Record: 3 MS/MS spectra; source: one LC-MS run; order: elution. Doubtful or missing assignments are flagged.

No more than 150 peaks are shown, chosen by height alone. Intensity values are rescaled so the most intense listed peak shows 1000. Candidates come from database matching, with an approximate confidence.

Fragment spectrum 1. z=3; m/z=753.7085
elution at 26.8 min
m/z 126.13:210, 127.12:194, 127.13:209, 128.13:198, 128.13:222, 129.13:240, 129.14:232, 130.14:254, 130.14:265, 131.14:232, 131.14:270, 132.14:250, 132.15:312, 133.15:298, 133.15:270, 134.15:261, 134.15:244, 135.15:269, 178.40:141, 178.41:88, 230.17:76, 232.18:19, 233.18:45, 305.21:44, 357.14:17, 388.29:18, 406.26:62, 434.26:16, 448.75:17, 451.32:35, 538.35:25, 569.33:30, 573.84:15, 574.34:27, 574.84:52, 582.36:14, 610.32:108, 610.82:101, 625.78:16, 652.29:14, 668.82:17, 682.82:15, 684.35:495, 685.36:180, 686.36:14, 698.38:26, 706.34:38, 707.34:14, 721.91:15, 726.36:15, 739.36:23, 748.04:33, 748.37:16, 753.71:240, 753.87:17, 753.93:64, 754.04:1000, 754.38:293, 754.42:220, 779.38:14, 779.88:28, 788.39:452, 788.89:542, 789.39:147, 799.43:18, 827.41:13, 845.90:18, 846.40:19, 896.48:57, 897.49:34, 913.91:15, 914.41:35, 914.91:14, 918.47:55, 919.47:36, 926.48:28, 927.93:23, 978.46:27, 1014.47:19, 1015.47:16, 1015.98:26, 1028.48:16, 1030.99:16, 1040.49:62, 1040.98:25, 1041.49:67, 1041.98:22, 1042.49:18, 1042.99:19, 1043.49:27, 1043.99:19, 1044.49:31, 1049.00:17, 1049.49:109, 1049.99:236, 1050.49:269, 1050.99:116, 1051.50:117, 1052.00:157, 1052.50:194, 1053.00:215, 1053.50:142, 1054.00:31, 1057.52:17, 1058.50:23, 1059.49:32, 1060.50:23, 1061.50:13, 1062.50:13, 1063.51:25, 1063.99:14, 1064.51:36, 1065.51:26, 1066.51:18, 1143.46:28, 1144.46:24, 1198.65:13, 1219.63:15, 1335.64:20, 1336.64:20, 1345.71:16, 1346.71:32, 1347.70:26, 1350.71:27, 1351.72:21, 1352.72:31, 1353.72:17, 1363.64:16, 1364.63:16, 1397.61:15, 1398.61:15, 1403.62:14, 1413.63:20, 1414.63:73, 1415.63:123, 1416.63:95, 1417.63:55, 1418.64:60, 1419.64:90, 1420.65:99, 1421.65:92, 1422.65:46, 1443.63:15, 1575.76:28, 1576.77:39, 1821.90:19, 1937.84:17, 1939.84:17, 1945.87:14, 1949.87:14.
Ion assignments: nothing assigned
Match: unknown

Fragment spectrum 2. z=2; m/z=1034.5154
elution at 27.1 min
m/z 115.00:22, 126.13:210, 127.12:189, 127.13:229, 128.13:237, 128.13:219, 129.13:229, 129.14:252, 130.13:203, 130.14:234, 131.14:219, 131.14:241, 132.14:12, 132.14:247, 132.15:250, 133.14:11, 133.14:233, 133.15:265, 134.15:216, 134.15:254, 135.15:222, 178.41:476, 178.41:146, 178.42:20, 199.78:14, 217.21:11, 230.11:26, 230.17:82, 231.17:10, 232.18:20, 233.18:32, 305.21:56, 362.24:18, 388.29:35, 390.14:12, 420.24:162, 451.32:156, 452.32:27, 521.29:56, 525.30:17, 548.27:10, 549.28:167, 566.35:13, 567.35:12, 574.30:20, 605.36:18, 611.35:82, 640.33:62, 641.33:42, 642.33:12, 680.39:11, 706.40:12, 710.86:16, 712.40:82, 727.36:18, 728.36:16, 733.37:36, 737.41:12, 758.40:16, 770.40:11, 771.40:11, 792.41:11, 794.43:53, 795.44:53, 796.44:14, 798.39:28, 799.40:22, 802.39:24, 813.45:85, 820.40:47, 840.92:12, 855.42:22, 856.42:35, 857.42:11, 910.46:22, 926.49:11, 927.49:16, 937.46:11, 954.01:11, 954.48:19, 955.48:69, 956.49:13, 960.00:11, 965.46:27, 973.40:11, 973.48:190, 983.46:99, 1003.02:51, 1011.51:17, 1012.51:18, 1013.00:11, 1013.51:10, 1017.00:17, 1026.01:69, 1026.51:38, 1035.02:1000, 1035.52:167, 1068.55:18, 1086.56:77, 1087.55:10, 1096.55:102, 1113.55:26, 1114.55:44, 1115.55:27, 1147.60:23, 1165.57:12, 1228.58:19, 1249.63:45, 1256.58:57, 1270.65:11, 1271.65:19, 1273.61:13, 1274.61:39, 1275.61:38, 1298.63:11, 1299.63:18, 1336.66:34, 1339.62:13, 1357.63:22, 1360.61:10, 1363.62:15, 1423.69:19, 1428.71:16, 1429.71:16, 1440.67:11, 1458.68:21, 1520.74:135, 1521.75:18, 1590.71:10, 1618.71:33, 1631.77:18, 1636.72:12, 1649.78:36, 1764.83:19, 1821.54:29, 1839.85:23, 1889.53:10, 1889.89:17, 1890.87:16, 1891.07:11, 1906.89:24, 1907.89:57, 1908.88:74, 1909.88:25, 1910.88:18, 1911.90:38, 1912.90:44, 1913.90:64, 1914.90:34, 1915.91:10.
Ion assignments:
m/z 451.32: y1+ +K[TMTpro]
m/z 566.35: y2+ +D
m/z 680.39: y3+ +N
m/z 737.41: y4+ +G
m/z 794.43: y5+ +G
m/z 1113.55: y8+ +GFD
m/z 362.24: b1+ +[TMTpro]-G
m/z 525.30: b2+ +Y
m/z 640.33: b3+ +D
m/z 727.36: b4+ +S
m/z 798.39: b5+ +A
m/z 855.42: b6+ +G
m/z 954.48: b7+ +V
m/z 1011.51: b8+ +G
m/z 1273.61: b10+ +FD
m/z 548.27: y8-H2O++
m/z 770.40: a5+
m/z 926.49: a7+
m/z 305.21: cleaved tag
m/z 126.13: reporter
m/z 127.12: reporter
m/z 127.13: reporter
m/z 128.13: reporter
m/z 128.13: reporter
m/z 129.13: reporter
m/z 129.14: reporter
m/z 130.13: reporter
m/z 130.14: reporter
m/z 131.14: reporter
m/z 131.14: reporter
m/z 132.14: reporter
m/z 132.14: reporter
m/z 132.15: reporter
m/z 133.14: reporter
m/z 133.14: reporter
m/z 133.15: reporter
m/z 134.15: reporter
m/z 134.15: reporter
m/z 135.15: reporter
m/z 452.32: y1+ iso1
m/z 567.35: y2+ iso1
m/z 641.33: b3+ iso1
m/z 642.33: b3+ iso2
m/z 728.36: b4+ iso1
m/z 771.40: a5+ iso1
m/z 795.44: y5+ iso1
m/z 796.44: y5+ iso2
m/z 799.40: b5+ iso1
m/z 856.42: b6+ iso1
m/z 857.42: b6+ iso2
m/z 927.49: a7+ iso1
m/z 955.48: b7+ iso1
m/z 1012.51: b8+ iso1
m/z 1013.51: b8+ iso2
m/z 1114.55: y8+ iso1
m/z 1115.55: y8+ iso2
m/z 1274.61: b10+ iso1
m/z 1275.61: b10+ iso2
Match: [TMTpro]-GYDSAGVGFDGGNDK[TMTpro] with an M+1 precursor
Certainty: 0.85
Close rivals: anything else - 0.15
Molecular formula: C77[13C]14H137N19[15N]4O31; Theoretical neutral mass: 2066.0202 Da; Protein's organism: Homo sapiens

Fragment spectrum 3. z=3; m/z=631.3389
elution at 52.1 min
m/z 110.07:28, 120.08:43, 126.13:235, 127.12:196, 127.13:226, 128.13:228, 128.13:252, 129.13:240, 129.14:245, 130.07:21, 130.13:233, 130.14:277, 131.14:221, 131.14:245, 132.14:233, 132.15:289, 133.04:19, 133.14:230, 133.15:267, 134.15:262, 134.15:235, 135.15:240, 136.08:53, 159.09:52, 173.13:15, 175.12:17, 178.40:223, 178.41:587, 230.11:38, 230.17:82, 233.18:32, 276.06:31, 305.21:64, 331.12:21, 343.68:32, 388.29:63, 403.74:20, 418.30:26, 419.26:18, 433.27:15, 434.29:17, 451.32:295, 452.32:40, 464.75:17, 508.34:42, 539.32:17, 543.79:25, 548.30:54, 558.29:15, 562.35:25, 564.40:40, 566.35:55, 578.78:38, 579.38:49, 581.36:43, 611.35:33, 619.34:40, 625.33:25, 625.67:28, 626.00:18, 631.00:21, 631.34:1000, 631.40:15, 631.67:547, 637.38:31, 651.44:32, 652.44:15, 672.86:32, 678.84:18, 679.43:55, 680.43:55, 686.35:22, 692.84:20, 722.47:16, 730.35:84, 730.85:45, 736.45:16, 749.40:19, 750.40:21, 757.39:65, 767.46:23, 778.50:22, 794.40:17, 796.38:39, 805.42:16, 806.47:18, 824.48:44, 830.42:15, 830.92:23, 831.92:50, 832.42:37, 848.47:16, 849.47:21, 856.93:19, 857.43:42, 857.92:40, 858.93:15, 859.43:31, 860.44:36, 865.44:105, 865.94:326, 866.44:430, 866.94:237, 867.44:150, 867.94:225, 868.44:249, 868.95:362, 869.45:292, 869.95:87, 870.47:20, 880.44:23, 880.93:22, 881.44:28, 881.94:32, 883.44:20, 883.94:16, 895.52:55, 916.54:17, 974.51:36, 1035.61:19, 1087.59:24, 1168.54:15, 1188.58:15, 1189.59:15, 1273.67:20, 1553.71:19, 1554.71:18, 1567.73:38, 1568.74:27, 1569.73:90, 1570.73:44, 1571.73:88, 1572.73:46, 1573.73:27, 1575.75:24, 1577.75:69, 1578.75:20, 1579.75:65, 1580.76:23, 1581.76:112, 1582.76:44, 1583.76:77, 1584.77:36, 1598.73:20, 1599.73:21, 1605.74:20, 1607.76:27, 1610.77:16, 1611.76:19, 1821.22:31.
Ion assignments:
m/z 451.32: y1+ +K[TMTpro]
m/z 508.34: y2+ +G
m/z 637.38: y3+ +E
m/z 736.45: y4+ +V
m/z 974.51: y6+ +SE[Cation:Na]
m/z 1087.59: y7+ +L
m/z 1273.67: y8+ +W
m/z 672.86: y9++ +A
m/z 419.26: b1+ +[TMTpro]-N
m/z 548.30: b2+ +E
m/z 619.34: b3+ +A
m/z 805.42: b4+ +W
m/z 434.29: y1-NH3+
m/z 625.33: parent-H2O+++
m/z 631.34: parent+++
m/z 159.09: imm(W)
m/z 305.21: cleaved tag
m/z 126.13: reporter
m/z 127.12: reporter
m/z 127.13: reporter
m/z 128.13: reporter
m/z 128.13: reporter
m/z 129.13: reporter
m/z 129.14: reporter
m/z 130.13: reporter
m/z 130.14: reporter
m/z 131.14: reporter
m/z 131.14: reporter
m/z 132.14: reporter
m/z 132.15: reporter
m/z 133.14: reporter
m/z 133.15: reporter
m/z 134.15: reporter
m/z 134.15: reporter
m/z 135.15: reporter
m/z 452.32: y1+ iso1
m/z 625.67: parent-H2O+++ iso1
m/z 626.00: parent-H2O+++ iso2
m/z 631.67: parent+++ iso1
Match: [TMTpro]-NEAWLSEVEGK[TMTpro] with a sodium ion in place of a proton (+21.982 Da); the site is not settled
Certainty: 0.40
Close rivals: anything else - 0.60

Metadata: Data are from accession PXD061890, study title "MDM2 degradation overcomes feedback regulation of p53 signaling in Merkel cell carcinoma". Taxon: Homo sapiens. The proteins were cleaved with trypsin. Instrument: Orbitrap Fusion Lumos, HCD.